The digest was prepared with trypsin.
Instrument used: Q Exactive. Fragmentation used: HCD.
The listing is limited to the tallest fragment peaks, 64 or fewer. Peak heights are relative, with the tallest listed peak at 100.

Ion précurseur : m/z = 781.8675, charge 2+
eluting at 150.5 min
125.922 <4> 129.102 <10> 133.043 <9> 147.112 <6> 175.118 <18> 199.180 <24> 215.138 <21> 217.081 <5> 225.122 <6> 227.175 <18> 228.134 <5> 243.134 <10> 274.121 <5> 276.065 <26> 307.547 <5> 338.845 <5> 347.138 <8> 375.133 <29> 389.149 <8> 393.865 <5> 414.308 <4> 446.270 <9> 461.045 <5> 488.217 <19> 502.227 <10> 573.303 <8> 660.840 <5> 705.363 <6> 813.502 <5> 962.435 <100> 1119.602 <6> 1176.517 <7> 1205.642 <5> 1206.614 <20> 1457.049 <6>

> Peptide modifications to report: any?
Yes: carbamidomethylation on C3 and carbamidomethylation on C7.

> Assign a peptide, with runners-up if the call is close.
ILC[Carbamidomethyl]DVPC[Carbamidomethyl]SGDGTLR - almost certain, 99%

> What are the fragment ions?
962.435 y9, 375.133 C[Carbamidomethyl]DV internal, 276.065 C[Carbamidomethyl]D internal, 199.180 a2, 215.138 TL internal, 488.217 LC[Carbamidomethyl]DV internal, 227.175 b2, 175.118 y1, 502.227 b4, 446.270 y4, 133.043 imm. C(cam), 389.149 LC[Carbamidomethyl]D internal, 1176.517 y11, 705.363 y7, 274.121 LC[Carbamidomethyl] internal